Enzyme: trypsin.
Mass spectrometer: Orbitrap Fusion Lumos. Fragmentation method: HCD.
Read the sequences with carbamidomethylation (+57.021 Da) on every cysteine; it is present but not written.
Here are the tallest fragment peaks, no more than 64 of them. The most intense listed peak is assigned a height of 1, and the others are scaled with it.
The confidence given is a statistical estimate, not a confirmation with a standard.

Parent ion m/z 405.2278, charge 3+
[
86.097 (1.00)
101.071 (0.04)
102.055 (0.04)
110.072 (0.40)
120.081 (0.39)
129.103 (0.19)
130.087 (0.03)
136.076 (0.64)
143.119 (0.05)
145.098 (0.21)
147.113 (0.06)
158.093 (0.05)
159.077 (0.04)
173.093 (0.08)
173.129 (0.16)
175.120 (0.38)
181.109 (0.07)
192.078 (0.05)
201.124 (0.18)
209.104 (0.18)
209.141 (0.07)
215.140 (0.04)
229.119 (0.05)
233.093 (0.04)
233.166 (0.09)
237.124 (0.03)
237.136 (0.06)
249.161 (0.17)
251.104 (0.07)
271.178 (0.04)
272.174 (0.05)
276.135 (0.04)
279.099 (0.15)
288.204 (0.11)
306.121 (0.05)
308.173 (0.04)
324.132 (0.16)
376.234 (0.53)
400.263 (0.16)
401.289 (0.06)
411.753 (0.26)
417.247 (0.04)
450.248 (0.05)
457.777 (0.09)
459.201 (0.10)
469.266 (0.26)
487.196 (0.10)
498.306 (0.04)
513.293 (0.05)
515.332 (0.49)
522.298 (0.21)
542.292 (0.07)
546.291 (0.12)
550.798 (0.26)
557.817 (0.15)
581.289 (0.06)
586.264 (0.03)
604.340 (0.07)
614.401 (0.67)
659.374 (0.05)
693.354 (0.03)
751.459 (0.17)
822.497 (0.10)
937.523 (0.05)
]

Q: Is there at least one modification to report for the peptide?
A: No reportable modification.

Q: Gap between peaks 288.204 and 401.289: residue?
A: Observed 113.085, residue mass 113.084, matched to leucine or isoleucine (L/I).

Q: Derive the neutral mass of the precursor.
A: 1212.662 Da, which is the difference m/z − 1.00728 multiplied by 3.

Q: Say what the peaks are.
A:
175.120 → y1
288.204 → y2
401.289 → y3
515.332 → y4
614.401 → y5
751.459 → y6
376.234 → y6^2+
822.497 → y7
411.753 → y7^2+
937.523 → y8
469.266 → y8^2+
550.798 → y9^2+
158.093 → y1-NH3
271.178 → y2-NH3
498.306 → y4-NH3
249.161 → a2
181.109 → internal AH-CO
209.104 → internal AH
209.141 → internal HV-CO
237.136 → internal HV
251.104 → internal YD-CO
279.099 → internal YD
308.173 → internal AHV
324.132 → internal DAH
487.196 → internal YDAH
86.097 → imm L/I
110.072 → imm H
136.076 → imm Y

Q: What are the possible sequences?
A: IYDAHVNLLR (99%)

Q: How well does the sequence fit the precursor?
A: Expected m/z 405.2278; deviation +0.1 ppm.

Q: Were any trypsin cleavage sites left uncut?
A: No.

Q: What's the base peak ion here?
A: The ion observed at m/z 86.097 is imm L/I. It represents the immonium ion of leucine or isoleucine.

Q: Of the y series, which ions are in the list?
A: y1, y2, y3, y4, y5, y6, y7, y8 and y9.